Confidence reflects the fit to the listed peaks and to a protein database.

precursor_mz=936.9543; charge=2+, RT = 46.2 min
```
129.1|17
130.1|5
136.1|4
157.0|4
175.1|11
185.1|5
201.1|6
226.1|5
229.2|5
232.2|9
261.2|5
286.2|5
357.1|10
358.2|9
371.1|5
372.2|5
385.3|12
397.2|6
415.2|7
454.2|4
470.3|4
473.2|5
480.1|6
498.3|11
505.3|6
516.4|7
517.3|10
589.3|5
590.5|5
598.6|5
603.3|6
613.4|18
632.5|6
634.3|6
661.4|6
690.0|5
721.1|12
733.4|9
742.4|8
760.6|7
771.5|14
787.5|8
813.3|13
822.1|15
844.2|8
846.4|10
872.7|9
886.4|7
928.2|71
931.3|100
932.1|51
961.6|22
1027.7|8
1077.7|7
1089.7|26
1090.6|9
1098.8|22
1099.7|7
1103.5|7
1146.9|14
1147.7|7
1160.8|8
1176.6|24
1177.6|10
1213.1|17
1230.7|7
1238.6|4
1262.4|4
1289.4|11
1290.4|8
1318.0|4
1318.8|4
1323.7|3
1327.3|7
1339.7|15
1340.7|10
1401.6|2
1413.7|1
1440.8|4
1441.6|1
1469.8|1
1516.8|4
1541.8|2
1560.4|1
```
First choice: ETTTTYSKDIVENICR
Reliability: firm
Modifications: none | Molecular formula: C78H129N21O30S | Precursor mass error: +0.3 ppm | Intensity explained: 35% | Protein match: Lamina-associated polypeptide 2, isoforms alpha/zeta (Tmpo, Q61033) | Location: 314-329 | Protein's organism: Mus musculus | Neutral mass: 1871.894 Da | Order not shown by the fragments: N13-C15
Identified fragments: Imm-Y = 136.1 | y1+ = 175.1 | y2-NH3+ = 261.2 | b4-H2O+ = 415.2 | y4+ = 505.3 | b5-H2O+ = 516.4 | y5+ = 634.3 | y12++ = 721.1 | y6+ = 733.4 | y13++ = 771.5 | y14++ = 822.1 | y7+ = 846.4 | y15++ = 872.7 | parent-H2O++ = 928.2 | y8+ = 961.6 | y9+ = 1089.7 | y9+ 13C = 1090.6 | y10+ = 1176.6 | y10+ 13C = 1177.6 | y11+ = 1339.7 | y11+ 13C = 1340.7 | y12+ = 1440.8 | y12+ 13C = 1441.6 | y13+ = 1541.8

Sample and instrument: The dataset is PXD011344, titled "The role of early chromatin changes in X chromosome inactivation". Material from Mus musculus was analysed. The sample: strain: TX1072 female embryonic stem cell line or derived clone; material: embryonic stem cell nuclear extract; extract: anti-FLAG immunoprecipitation, on-bead digest. The digestion used trypsin. Instrument = Orbitrap Fusion; fragmentation = HCD. Low-resolution MS/MS; allow 0.5 m/z on fragment masses.